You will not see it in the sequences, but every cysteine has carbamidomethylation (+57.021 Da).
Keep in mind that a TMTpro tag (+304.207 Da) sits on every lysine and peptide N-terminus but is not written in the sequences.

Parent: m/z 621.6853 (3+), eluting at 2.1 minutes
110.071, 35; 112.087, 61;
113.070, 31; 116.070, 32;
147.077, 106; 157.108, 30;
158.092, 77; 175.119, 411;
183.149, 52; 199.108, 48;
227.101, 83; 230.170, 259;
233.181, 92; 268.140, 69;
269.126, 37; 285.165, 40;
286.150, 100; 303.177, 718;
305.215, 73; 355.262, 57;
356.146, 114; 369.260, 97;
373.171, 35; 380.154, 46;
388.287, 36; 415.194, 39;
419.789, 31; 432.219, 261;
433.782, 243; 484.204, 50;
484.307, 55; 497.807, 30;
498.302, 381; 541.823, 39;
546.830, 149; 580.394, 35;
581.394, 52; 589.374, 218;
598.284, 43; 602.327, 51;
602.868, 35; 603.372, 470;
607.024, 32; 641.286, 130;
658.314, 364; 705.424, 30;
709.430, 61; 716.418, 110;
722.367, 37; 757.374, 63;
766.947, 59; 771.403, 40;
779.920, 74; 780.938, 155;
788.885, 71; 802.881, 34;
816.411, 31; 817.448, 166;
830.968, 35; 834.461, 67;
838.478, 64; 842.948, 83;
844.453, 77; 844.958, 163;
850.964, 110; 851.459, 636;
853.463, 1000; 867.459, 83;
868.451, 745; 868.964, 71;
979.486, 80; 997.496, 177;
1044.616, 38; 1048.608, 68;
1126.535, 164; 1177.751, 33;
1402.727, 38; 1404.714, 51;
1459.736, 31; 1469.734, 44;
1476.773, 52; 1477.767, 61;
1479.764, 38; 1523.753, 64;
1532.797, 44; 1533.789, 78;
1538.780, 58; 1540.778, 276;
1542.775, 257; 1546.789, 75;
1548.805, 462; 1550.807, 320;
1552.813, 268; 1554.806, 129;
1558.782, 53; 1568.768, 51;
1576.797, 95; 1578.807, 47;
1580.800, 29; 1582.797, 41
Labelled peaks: R-NH3 immonium = 112.087; y1-H2O = 157.108; y1-NH3 = 158.092; y1 = 175.119; y2-H2O = 285.165; y2-NH3 = 286.150; y2 = 303.177; tag ion = 305.215; internal EEP = 356.146; b1++ = 369.260; y3-NH3 = 415.194; y3 = 432.219; b2++ = 433.782; internal PEEQ = 484.204; b3++ = 498.302; b4++ = 546.830; b5++ = 603.372; y5-NH3 = 641.286; y5 = 658.314; b7++ = 716.418; y6 = 771.403; b8++ = 780.938; y7 = 868.451; y8-H2O = 979.486; y8 = 997.496; y9 = 1126.535
Peptide call: KEEPLPEEQR (very high, 99%)
Chemical formula: C69[13C]14H137N17[15N]4O26
Precursor mass error: -2.9 ppm
Matched intensity: 41%
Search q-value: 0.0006
Source protein: Band 4.1-like protein 2 (EPB41L2, O43491)
Position in protein: 114-123
Taxon: Homo sapiens
Measured neutral mass: 1862.034 Da

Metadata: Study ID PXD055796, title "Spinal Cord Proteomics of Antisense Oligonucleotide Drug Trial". The sample was sourced from Homo sapiens. The sample: run type: fraction series; material: spinal cord tissue; extract: high-pH reversed-phase peptide fraction; fraction: 54. The protease used was trypsin. The measurements used Orbitrap Astral as the mass spectrometer and HCD for fragmentation.